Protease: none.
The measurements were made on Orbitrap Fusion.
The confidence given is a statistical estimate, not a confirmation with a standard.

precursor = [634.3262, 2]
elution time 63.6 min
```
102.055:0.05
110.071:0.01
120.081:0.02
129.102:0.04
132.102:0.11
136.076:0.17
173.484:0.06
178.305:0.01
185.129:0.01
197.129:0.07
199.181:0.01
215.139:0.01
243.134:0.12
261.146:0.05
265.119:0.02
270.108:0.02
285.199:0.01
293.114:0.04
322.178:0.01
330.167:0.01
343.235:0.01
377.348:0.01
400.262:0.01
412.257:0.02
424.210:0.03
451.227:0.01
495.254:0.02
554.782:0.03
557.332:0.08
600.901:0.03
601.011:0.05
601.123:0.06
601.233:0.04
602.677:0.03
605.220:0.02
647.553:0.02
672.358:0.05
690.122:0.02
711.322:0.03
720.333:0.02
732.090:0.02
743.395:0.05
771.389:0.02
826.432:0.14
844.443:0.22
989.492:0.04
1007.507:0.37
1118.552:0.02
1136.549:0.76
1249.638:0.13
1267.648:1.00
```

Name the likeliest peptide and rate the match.
- KTLDVDATYEI: near certain, 99%

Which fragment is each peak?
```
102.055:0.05 Imm-E
110.071:0.01 ?
120.081:0.02 ?
129.102:0.04 ?
132.102:0.11 y1
136.076:0.17 Imm-Y
173.484:0.06 ?
178.305:0.01 ?
185.129:0.01 ?
197.129:0.07 internal TL-H2O
199.181:0.01 ?
215.139:0.01 internal TL
243.134:0.12 y2-H2O
261.146:0.05 y2
265.119:0.02 internal TY
270.108:0.02 ?
285.199:0.01 ?
293.114:0.04 internal YE
322.178:0.01 ?
330.167:0.01 internal TLD
343.235:0.01 b3
377.348:0.01 ?
400.262:0.01 ?
412.257:0.02 ?
424.210:0.03 y3
451.227:0.01 ?
495.254:0.02 b9-H2O^2
554.782:0.03 ?
557.332:0.08 b5
600.901:0.03 ?
601.011:0.05 ?
601.123:0.06 ?
601.233:0.04 ?
602.677:0.03 ?
605.220:0.02 ?
647.553:0.02 ?
672.358:0.05 b6
690.122:0.02 ?
711.322:0.03 y6
720.333:0.02 ?
732.090:0.02 ?
743.395:0.05 b7
771.389:0.02 ?
826.432:0.14 b8-H2O
844.443:0.22 b8
989.492:0.04 b9-H2O
1007.507:0.37 b9
1118.552:0.02 ?
1136.549:0.76 b10
1249.638:0.13 ?
1267.648:1.00 precursor
```

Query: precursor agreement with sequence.
The deviation from the calculated m/z of 634.3245 is +2.8 ppm.